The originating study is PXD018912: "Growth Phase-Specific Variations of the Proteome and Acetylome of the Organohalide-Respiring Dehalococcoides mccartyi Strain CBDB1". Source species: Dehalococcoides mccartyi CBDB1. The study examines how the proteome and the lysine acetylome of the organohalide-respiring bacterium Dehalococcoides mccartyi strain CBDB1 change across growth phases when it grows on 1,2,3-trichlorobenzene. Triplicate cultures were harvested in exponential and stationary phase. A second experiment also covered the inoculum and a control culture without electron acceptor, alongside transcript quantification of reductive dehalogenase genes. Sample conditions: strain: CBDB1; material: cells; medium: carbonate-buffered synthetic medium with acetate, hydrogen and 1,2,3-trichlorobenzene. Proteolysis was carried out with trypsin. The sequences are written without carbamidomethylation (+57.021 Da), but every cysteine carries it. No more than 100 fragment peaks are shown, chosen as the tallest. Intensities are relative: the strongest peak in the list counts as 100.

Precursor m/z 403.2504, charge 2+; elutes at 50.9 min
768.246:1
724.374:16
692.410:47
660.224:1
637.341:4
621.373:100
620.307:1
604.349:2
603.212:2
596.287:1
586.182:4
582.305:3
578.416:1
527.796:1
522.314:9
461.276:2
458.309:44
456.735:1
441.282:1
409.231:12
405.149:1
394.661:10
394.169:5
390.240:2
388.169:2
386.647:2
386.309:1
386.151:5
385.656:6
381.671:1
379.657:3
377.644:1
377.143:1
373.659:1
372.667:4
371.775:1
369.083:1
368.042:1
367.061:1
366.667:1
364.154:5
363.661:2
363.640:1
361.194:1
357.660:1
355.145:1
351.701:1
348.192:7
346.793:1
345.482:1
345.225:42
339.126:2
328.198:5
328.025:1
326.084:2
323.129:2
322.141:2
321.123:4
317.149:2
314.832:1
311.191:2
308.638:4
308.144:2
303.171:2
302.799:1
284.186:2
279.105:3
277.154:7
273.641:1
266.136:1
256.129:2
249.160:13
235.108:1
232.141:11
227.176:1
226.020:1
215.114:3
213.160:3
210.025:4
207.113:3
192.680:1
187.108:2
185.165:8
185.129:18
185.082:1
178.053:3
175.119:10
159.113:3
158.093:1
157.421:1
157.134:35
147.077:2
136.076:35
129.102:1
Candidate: LAYLIGR (confidence 99%)
Modifications: none
Molecular formula: C38H64N10O9
Theoretical neutral mass: 804.4858 Da
Mass error: +0.6 ppm
Precursor neutral mass: 804.486 Da
Identified fragments:
- 175.119: y1 +R
- 232.141: y2 +G
- 345.225: y3 +I
- 458.309: y4 +L
- 621.373: y5 +Y
- 311.191: y5^2+
- 692.410: y6 +A
- 185.129: b2 +LA
- 348.192: b3 +Y
- 461.276: b4 +L
- 158.093: y1-NH3
- 215.114: y2-NH3
- 328.198: y3-NH3
- 441.282: y4-NH3
- 604.349: y5-NH3
- 157.134: a2
- 207.113: int(AY-CO)
- 227.176: int(LI)
- 235.108: int(AY)
- 249.160: int(YL-CO)
- 277.154: int(YL)
- 390.240: int(YLI)
- 136.076: imm Y